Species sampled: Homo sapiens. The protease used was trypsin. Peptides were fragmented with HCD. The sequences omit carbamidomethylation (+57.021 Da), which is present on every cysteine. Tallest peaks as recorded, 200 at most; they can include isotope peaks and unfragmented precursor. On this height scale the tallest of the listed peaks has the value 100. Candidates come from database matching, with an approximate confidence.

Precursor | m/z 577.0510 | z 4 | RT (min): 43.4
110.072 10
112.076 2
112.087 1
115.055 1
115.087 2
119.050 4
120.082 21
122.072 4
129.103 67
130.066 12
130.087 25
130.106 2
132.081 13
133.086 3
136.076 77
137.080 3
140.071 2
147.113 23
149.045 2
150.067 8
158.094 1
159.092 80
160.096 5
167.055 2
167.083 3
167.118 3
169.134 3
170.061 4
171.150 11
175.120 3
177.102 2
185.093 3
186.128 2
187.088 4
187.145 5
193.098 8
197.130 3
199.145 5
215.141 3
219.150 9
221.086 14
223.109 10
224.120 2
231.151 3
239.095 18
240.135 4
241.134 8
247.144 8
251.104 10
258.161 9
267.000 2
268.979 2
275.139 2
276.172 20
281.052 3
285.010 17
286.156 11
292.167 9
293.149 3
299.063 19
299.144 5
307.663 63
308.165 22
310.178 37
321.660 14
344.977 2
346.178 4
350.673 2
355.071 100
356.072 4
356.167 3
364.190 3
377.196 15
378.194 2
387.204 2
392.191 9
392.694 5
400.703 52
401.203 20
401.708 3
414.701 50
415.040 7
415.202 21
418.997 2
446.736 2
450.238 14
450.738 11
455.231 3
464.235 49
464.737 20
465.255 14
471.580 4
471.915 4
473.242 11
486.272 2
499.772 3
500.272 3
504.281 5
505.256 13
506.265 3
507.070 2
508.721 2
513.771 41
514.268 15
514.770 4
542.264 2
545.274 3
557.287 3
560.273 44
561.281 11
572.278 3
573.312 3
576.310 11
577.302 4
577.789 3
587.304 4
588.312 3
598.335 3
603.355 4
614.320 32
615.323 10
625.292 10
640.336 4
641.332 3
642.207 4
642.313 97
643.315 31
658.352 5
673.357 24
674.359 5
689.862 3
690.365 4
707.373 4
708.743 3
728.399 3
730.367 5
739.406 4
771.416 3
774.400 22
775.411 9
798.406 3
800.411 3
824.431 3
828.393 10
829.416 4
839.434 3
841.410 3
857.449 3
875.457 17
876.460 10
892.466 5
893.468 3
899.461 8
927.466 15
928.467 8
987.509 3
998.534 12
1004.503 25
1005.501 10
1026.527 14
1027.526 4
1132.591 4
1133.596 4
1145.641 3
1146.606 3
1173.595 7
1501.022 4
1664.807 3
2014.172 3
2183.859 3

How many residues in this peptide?
The peptide is 18 residues long.

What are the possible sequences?
GYRQHWVVFKETTLSYYK (near certain, 99%)

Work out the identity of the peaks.
imm. H (110.072); imm. R-NH3 (112.087); imm. F (120.082); y1-H2O (129.103); y1-NH3 (130.087); y1-H2O isotope (130.106); imm. Y (136.076); imm. Y isotope (137.080); y1 (147.113); imm. W (159.092); imm. W isotope (160.096); int. VV-CO (171.150); int. TL-CO (187.145); a2 (193.098); int. TL-H2O (197.130); int. VV (199.145); int. TL (215.141); int. VF-CO (219.150); int. SY-CO (223.109); int. VF (247.144); int. SY (251.104); int. WV-CO (258.161); int. FK (276.172); int. WV (286.156); y2-H2O (292.167); y2-NH3 (293.149); y2 (310.178); b5^2+ (321.660); int. LSY-H2O (346.178); int. LSY (364.190); b3 (377.196); b6^2+ (414.701); b6^2+ isotope (415.202); b7-H2O^2+ (455.231); b7^2+ (464.235); b7^2+ isotope (464.737); y3 (473.242); int. VFKE (504.281); b4 (505.256); int. FKET (506.265); b8^2+ (513.771); b8^2+ isotope (514.268); b8^2+ 2nd isotope (514.770); y4-H2O (542.264); y4 (560.273); y4 isotope (561.281); b9^2+ (587.304); a5 (614.320); a5 isotope (615.323); b5-NH3 (625.292); y10^2+ (640.336); b5 (642.313); b5 isotope (643.315); y5 (673.357); y5 isotope (674.359); y11^2+ (689.862); y11^2+ isotope (690.365); y12^2+ (739.406); y6 (774.400); b6 (828.393); y7-H2O (857.449); y7 (875.457); y7 isotope (876.460); y14-NH3^2+ (892.466); a7 (899.461); b7 (927.466); b7 isotope (928.467); a8 (998.534); y8 (1004.503); y8 isotope (1005.501); b8 (1026.527); b8 isotope (1027.526); y9 (1132.591); y9 isotope (1133.596); b9 (1173.595)